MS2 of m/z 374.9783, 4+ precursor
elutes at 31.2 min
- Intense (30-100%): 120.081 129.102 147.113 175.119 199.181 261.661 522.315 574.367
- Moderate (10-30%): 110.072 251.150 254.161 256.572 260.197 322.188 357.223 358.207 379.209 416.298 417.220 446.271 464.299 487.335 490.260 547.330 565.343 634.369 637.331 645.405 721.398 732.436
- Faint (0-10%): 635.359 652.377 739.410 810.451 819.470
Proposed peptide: LPRPLTSSASAIRK
Probability correct: 98%
Chemical formula: C65H117N21O19
Calculated monoisotopic mass: 1495.8835 Da
Precursor error: +0.4 ppm
Share of listed intensity explained: 38%
Backbone bonds with an ion: 8 of 13
Species: Mus musculus
Precursor neutral mass: 1495.884 Da
Annotated peaks:
y1-H2O: 129.10
y1: 147.11
b3-H2O++: 175.12
y7-NH3++: 358.21
y3: 416.30
b4: 464.30
y4: 487.34
internal PRPLT: 565.34
y5: 574.37
y6: 645.41
internal PRPLTS: 652.38
y7: 732.44
y8: 819.47

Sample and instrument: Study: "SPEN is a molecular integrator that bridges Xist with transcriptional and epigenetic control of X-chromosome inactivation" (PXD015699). Biological source: Mus musculus. Sample conditions: material: nuclear extract; extract: GFP-trap immunoprecipitate. Enzymatic digestion was performed using trypsin. Peptides were fragmented with HCD and the spectra were recorded on Q Exactive HF-X.